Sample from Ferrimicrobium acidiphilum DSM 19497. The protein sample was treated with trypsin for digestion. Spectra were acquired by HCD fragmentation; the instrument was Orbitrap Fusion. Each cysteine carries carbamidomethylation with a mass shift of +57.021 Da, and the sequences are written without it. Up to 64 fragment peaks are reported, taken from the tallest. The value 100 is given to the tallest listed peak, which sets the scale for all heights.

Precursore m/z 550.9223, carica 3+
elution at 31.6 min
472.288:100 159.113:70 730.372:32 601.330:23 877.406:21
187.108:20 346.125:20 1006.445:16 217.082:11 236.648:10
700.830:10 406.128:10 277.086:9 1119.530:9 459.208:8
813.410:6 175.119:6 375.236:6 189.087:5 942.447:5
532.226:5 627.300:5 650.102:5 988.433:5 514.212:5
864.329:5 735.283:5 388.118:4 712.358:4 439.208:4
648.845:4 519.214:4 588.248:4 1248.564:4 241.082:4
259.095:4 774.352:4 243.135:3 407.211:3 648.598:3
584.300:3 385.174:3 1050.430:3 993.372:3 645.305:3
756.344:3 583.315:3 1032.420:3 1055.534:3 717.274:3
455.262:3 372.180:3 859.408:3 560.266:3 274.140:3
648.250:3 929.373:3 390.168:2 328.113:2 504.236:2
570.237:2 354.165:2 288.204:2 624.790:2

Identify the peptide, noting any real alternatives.
1. SVSEELEM[+15.9949]EEPSLR: 99%

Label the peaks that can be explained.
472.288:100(y(4)) 159.113:70(a(2)) 730.372:32(y(6)) 601.330:23(y(5)) 877.406:21(y(7))
187.108:20(b(2)) 346.125:20(internal SEE) 1006.445:16(y(8)) 217.082:11(internal SE) 236.648:10(y(4)^2)
700.830:10(unknown) 406.128:10(internal EM[+15.9949]E) 277.086:9(internal EM[+15.9949]) 1119.530:9(y(9)) 459.208:8(internal SEEL)
813.410:6(y(7)-CH4SO) 175.119:6(y(1)) 375.236:6(y(3)) 189.087:5(internal SE-CO) 942.447:5(y(8)-CH4SO)
532.226:5(b(5)) 627.300:5(b(6)-H2O) 650.102:5(unknown) 988.433:5(y(8)-H2O) 514.212:5(b(5)-H2O)
864.329:5(unknown) 735.283:5(unknown) 388.118:4(internal EM[+15.9949]E-H2O) 712.358:4(y(6)-H2O) 439.208:4(y(7)^2)
648.845:4(unknown) 519.214:4(internal ELEM[+15.9949]) 588.248:4(unknown) 1248.564:4(y(10)) 241.082:4(internal EE-H2O)
259.095:4(internal EE) 774.352:4(b(7)) 243.135:3(internal EL) 407.211:3(y(7)-CH4SO^2) 648.598:3(unknown)
584.300:3(y(5)-NH3) 385.174:3(b(4)-H2O) 1050.430:3(b(9)) 993.372:3(unknown) 645.305:3(b(6))
756.344:3(b(7)-H2O) 583.315:3(y(5)-H2O) 1032.420:3(b(9)-H2O) 1055.534:3(y(9)-CH4SO) 717.274:3(unknown)
455.262:3(y(4)-NH3) 372.180:3(unknown) 859.408:3(unknown) 560.266:3(y(9)^2) 274.140:3(b(3))
648.250:3(unknown) 929.373:3(unknown) 390.168:2(internal LEM[+15.9949]) 328.113:2(internal SEE-H2O) 504.236:2(unknown)
570.237:2(unknown) 354.165:2(unknown) 288.204:2(y(2)) 624.790:2(y(10)^2)

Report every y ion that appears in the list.
y1, y2, y3, y4, y5, y6, y7, y8, y9 and y10.

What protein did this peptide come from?
50S ribosomal protein L25 (rplY, A0A0D8FUX0), residues 108 to 121.